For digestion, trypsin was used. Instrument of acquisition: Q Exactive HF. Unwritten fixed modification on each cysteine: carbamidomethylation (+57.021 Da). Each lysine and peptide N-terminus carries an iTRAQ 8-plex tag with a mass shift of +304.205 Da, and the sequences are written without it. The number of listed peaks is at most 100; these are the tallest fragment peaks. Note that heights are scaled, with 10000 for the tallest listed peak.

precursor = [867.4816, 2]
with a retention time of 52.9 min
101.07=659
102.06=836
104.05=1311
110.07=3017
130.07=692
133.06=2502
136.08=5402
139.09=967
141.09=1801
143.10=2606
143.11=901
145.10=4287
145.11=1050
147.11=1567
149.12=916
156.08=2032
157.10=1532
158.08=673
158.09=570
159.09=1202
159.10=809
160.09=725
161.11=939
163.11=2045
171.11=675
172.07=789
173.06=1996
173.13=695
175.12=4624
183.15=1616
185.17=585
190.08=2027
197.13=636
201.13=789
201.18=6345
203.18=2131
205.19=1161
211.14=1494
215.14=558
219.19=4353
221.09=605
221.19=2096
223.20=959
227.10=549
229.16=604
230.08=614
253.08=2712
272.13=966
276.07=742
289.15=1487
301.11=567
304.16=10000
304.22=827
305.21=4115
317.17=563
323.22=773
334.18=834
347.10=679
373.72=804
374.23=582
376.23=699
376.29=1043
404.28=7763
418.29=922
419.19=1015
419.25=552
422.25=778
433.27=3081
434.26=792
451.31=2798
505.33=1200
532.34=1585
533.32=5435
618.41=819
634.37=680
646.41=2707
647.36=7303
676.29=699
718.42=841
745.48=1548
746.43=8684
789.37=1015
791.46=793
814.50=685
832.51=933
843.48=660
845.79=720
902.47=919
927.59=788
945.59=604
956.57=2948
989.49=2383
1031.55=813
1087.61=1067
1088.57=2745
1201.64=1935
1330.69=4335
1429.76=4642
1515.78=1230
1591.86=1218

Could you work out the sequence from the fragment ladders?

The precursor is at m/z 867.4816, its charge is 2+, and its neutral mass is 1732.949 Da.

From a start of water plus a proton (19.018), the y ions read from the C-terminal end:
y1 175.12: +156.10 = R
y2 304.16: +129.04 = E
y3 419.19: +115.03 = D
y5 676.29: +257.10 = a gap that fits A + W, or C(+57.02) + P, or E + Q (order open)
y6 789.37: +113.08 = L/I
y7 902.47: +113.10 = L/I
y8 989.49: +87.02 = S
y9 1088.57: +99.08 = V
y10 1201.64: +113.07 = L/I
y11 1330.69: +129.05 = E
Gap between the last y ion and the whole peptide (MH+): 403.27 = V with the terminal +304.21

b ladder, starting at 1.007 for a proton, read from the N-terminus:
b1 404.28: +403.27 = V with the terminal +304.21
b2 533.32: +129.04 = E
b3 646.41: +113.09 = L/I
b4 745.48: +99.07 = V
b5 832.51: +87.03 = S
b6 945.59: +113.08 = L/I

So far the sequence reads VELVSLL[257.10 Da]DER, with masses in place of the unread parts. Read L as L or I.

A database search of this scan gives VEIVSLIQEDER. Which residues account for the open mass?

QE accounts for the 257.10 gap (calc. 257.101).
Whole peptide: calculated 1732.951 Da, measured 1732.949.

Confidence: firm
Matched peaks: 101.07 Imm-Q; 102.06 Imm-E; 158.09 y1-NH3; 175.12 y1; 304.16 y2; 376.29 a1; 404.28 b1; 419.19 y3; 505.33 a2; 533.32 b2; 618.41 a3; 646.41 b3; 676.29 y5; 745.48 b4; 789.37 y6; 814.50 b5-H2O; 832.51 b5; 902.47 y7; 927.59 b6-H2O; 945.59 b6; 989.49 y8; 1088.57 y9; 1201.64 y10; 1330.69 y11